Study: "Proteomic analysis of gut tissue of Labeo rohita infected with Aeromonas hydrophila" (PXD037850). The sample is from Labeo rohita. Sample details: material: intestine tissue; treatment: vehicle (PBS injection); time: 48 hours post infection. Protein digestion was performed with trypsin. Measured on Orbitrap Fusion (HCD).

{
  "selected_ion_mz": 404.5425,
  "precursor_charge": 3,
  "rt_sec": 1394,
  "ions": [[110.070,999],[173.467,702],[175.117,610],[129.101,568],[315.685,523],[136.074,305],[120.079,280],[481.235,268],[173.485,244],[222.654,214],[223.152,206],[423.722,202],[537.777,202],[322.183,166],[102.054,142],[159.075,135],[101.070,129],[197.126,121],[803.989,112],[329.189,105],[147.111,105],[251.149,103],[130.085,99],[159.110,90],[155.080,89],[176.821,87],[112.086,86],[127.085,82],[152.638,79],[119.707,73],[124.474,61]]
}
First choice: HLDTDGELRR
Probability: 0.99
Theoretical neutral mass: 1210.6054 Da
Precursor mass error: +0.2 ppm
Share of listed intensity explained: 49%
Bond coverage: 6 of 9
Precursor neutral mass: 1210.606 Da
Order taken from the database: T4-D5, G6-E7, L8-R9
Peak assignments: 102.054: E immonium | 110.070: H immonium | 112.086: R-NH3 immonium | 175.117: y1 | 222.654: y3²⁺ | 223.152: a2 | 251.149: b2 | 315.685: y5²⁺ | 423.722: y7²⁺ | 481.235: y8²⁺ | 537.777: y9²⁺